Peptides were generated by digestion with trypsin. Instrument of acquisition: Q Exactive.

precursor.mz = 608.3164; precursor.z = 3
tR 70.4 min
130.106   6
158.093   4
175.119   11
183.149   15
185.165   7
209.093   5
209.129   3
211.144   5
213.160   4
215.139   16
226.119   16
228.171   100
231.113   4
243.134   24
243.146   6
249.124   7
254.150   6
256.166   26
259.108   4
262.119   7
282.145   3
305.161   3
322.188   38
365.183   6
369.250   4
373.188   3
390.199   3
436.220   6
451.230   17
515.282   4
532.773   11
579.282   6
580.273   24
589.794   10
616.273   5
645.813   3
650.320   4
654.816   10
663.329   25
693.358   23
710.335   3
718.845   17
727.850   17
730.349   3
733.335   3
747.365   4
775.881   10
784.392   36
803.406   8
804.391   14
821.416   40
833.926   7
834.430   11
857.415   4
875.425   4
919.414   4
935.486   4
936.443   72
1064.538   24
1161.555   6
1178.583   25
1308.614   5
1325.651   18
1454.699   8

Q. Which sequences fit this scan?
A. [+57.0215]-VVIEFNKDQLEEFR
Certainty: 85%

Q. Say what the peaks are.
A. 175.119 y1 +R, 322.188 y2 +F, 451.230 y3 +E, 226.119 y3++, 580.273 y4 +E, 693.358 y5 +L, 821.416 y6 +Q, 936.443 y7 +D, 1064.538 y8 +K, 532.773 y8++, 1178.583 y9 +N, 589.794 y9++, 1325.651 y10 +F, 663.329 y10++, 1454.699 y11 +E, 727.850 y11++, 784.392 y12++ +I, 833.926 y13++ +V, 256.166 b2 +[+57.0215]-VV, 369.250 b3 +I, 158.093 y1-NH3, 305.161 y2-NH3, 803.406 y6-H2O, 804.391 y6-NH3, 919.414 y7-NH3, 1161.555 y9-NH3, 1308.614 y10-NH3, 654.816 y10-NH3++, 718.845 y11-H2O++, 775.881 y12-NH3++, 228.171 a2, 185.165 int. VI-CO, 213.160 int. VI, 215.139 int. IE-CO, 243.134 int. IE, 243.146 int. NK, 262.119 int. FN, 834.430 y13++ M+1

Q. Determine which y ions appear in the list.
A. y1, y2, y3, y4, y5, y6, y7, y8, y9, y10, y11, y12 and y13.